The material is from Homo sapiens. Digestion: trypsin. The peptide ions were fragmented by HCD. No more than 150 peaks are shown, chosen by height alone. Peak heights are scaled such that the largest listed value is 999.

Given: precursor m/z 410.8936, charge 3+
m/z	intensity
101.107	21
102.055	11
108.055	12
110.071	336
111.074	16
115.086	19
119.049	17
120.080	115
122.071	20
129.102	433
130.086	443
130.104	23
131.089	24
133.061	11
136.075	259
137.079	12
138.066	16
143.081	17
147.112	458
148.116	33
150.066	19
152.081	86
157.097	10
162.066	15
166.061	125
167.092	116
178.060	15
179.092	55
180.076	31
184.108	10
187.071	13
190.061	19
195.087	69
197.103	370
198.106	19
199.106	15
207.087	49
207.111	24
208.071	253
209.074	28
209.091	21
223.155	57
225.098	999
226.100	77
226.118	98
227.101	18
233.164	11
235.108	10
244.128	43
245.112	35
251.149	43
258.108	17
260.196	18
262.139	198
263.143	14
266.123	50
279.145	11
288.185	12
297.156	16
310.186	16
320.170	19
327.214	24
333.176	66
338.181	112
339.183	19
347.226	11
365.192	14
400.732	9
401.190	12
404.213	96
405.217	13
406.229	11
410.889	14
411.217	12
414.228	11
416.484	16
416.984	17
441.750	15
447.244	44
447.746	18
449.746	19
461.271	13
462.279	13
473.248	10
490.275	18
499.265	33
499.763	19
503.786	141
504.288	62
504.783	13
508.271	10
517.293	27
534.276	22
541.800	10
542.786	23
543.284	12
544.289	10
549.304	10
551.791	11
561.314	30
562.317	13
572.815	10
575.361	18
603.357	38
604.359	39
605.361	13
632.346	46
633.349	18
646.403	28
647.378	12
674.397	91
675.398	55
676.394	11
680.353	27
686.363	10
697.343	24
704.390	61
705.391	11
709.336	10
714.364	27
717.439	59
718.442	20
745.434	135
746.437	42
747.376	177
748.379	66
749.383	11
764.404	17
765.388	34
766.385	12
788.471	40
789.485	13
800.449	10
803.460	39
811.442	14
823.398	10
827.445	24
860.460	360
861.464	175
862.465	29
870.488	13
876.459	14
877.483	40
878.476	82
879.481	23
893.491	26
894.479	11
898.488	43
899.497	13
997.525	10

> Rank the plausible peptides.
1) SHLGRYLAADK [99%]

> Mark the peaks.
101.107  immonium K
110.071  immonium H
111.074  immonium H 13C
115.086  internal AA-CO
129.102  y(1)-H2O
130.086  y(1)-NH3
130.104  y(1)-H2O 13C
131.089  y(1)-NH3 13C
136.075  immonium Y
137.079  immonium Y 13C
143.081  internal AA
147.112  y(1)
148.116  y(1) 13C
167.092  y(3) 2+
187.071  internal AD
197.103  a(2)
198.106  a(2) 13C
207.087  b(2)-H2O
223.155  internal HL-CO
225.098  b(2)
226.100  b(2) 13C
227.101  b(2) 13C2
244.128  y(2)-H2O
245.112  y(2)-NH3
251.149  internal HL
258.108  internal AAD
262.139  y(2)
263.143  y(2) 13C
310.186  a(3)
320.170  b(3)-H2O
327.214  internal LGR
333.176  y(3)
338.181  b(3)
339.183  b(3) 13C
404.213  y(4)
405.217  y(4) 13C
410.889  precursor 3+
414.228  b(7) 2+
447.244  y(8) 2+
447.746  y(8) 2+ 13C
449.746  b(8) 2+
490.275  internal LGRY
503.786  y(9) 2+
504.288  internal RYLA
517.293  y(5)
534.276  b(5)-NH3
680.353  y(6)
697.343  b(6)-NH3
714.364  b(6)
827.445  b(7)
870.488  a(8)
876.459  y(8)-NH3
898.488  b(8)
899.497  b(8) 13C